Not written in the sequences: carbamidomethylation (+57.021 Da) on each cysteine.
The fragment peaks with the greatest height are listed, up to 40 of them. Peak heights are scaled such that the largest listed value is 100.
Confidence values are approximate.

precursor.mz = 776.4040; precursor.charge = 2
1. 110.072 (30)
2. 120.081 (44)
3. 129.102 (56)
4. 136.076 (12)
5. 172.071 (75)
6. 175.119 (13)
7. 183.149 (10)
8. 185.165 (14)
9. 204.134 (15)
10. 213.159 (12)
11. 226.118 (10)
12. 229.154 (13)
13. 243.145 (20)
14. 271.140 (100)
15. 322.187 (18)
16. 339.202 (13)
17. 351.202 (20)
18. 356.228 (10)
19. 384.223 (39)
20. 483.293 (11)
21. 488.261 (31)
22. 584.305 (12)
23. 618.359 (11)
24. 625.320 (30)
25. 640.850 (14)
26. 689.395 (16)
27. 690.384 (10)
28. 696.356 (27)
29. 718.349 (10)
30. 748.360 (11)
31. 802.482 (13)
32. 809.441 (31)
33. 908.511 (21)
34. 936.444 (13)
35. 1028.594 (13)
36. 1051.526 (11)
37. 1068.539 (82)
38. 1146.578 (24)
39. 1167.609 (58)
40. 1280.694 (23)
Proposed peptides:
  GNVLVCVLAHHFGK with an M+1 precursor [0.90]
PTMs: only the fixed ones
Elemental formula: C70H111N21O17S
Share of listed intensity explained: 81%
Source protein: Hemoglobin subunit beta (HBB, P68871)
Protein positions: 108-121
Measured neutral mass: 1550.793 Da (M+1 peak)
Matched peaks:
1. 110.072 (30) <Imm-H>
2. 120.081 (44) <Imm-F>
3. 129.102 (56) <y(1)-H2O>
4. 136.076 (12) <unassigned>
5. 172.071 (75) <b(2)>
6. 175.119 (13) <unassigned>
7. 183.149 (10) <unassigned>
8. 185.165 (14) <int VL-CO>
9. 204.134 (15) <y(2)>
10. 213.159 (12) <int VL>
11. 226.118 (10) <unassigned>
12. 229.154 (13) <unassigned>
13. 243.145 (20) <a(3)>
14. 271.140 (100) <b(3)>
15. 322.187 (18) <int LAH>
16. 339.202 (13) <unassigned>
17. 351.202 (20) <y(3)>
18. 356.228 (10) <a(4)>
19. 384.223 (39) <b(4)>
20. 483.293 (11) <b(5)>
21. 488.261 (31) <y(4)>
22. 584.305 (12) <y(10)++>
23. 618.359 (11) <unassigned>
24. 625.320 (30) <y(5)>
25. 640.850 (14) <y(11)++>
26. 689.395 (16) <unassigned>
27. 690.384 (10) <y(12)++>
28. 696.356 (27) <y(6)>
29. 718.349 (10) <unassigned>
30. 748.360 (11) <unassigned>
31. 802.482 (13) <unassigned>
32. 809.441 (31) <y(7)>
33. 908.511 (21) <y(8)>
34. 936.444 (13) <unassigned>
35. 1028.594 (13) <unassigned>
36. 1051.526 (11) <unassigned>
37. 1068.539 (82) <y(9)>
38. 1146.578 (24) <unassigned>
39. 1167.609 (58) <y(10)>
40. 1280.694 (23) <y(11)>

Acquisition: The sample is from Homo sapiens. Sample conditions: material: lung tissue; clinical group: lung adenocarcinoma tumor; method: nanoLC-MS/MS, Q Exactive Plus, data-dependent, label-free. Acquired with HCD fragmentation.